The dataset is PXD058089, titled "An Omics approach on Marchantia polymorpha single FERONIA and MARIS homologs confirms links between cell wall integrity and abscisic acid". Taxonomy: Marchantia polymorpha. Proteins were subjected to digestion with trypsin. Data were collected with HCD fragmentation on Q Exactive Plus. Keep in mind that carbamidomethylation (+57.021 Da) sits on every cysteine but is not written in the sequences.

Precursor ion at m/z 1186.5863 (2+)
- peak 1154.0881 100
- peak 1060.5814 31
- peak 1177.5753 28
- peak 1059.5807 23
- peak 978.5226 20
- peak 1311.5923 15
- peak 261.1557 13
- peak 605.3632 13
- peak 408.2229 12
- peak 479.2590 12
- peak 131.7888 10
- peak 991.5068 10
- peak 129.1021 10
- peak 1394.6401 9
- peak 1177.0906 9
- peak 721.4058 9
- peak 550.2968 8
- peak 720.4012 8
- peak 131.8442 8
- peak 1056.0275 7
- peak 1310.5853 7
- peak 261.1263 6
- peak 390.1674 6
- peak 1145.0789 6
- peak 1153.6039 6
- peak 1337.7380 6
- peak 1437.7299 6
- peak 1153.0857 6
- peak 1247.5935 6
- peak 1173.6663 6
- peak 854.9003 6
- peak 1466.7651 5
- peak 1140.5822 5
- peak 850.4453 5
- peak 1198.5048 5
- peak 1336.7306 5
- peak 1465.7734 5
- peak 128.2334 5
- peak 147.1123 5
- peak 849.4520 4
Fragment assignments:
129.10 → y1-H2O
147.11 → y1
605.36 → y5
978.52 → y8
1177.58 → p-H2O++
1394.64 → b12
1437.73 → y12
Proposed sequence: ESSLNLYQSEKDPEFPTFLK - 0.60